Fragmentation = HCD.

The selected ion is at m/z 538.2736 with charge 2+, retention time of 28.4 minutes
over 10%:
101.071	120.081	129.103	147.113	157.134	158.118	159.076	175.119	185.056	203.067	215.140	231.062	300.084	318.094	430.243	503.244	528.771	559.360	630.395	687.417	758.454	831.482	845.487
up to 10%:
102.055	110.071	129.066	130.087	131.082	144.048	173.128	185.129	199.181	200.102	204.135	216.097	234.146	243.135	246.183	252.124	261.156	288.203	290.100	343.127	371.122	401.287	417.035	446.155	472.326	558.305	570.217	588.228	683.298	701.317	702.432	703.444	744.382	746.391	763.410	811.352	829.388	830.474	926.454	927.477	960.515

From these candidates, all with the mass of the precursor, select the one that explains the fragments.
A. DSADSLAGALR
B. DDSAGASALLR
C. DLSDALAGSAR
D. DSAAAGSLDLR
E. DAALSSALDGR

Answer: B
b and y ions with a match: 5 for A, 13 for B, 2 for C, 4 for D and 2 for E.

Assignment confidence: 99%
Ion assignments:
m/z 175.119: y1
m/z 288.203: y2
m/z 401.287: y3
m/z 472.326: y4
m/z 559.360: y5
m/z 630.395: y6
m/z 687.417: y7
m/z 758.454: y8
m/z 845.487: y9
m/z 960.515: y10
m/z 231.062: b2
m/z 318.094: b3
m/z 446.155: b5
m/z 300.084: b3-H2O
m/z 371.122: b4-H2O
m/z 203.067: a2
m/z 290.100: a3
m/z 101.071: int(AG-CO)
m/z 129.066: int(AG)
m/z 131.082: int(SA-CO)
m/z 157.134: int(AL-CO)
m/z 159.076: int(SA)
m/z 185.129: int(AL)
m/z 200.102: int(AGA)
m/z 216.097: int(SAG)